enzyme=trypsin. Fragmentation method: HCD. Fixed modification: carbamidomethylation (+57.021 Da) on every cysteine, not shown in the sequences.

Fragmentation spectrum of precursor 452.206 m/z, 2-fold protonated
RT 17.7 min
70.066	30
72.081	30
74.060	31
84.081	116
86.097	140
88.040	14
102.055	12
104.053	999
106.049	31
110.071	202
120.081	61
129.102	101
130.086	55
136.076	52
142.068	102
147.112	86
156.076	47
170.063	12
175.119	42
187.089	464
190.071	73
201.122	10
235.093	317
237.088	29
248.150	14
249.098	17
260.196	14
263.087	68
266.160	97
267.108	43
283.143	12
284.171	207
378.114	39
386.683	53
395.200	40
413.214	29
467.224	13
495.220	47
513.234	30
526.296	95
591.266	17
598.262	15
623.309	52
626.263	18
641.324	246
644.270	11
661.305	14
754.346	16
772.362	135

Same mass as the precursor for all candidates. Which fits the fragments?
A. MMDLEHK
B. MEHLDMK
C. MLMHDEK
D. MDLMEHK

Select A (MMDLEHK). Matched b and y ions by option: 9 for A, 4 for B, 4 for C and 5 for D.

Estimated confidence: 0.99
Peak identities: 147.11 [y(1)], 284.17 [y(2)], 413.21 [y(3)], 526.30 [y(4)], 641.32 [y(5)], 772.36 [y(6)], 386.68 [y(6)^2], 263.09 [b(2)], 378.11 [b(3)], 129.10 [y(1)-18], 130.09 [y(1)-17], 266.16 [y(2)-18], 395.20 [y(3)-18], 623.31 [y(5)-18], 754.35 [y(6)-18], 235.09 [a(2)], 249.10 [internal-EH-18], 267.11 [internal-EH], 495.22 [internal-DLEH], 84.08 [imm K-17], 86.10 [imm L/I], 88.04 [imm D], 102.06 [imm E], 104.05 [imm M], 110.07 [imm H]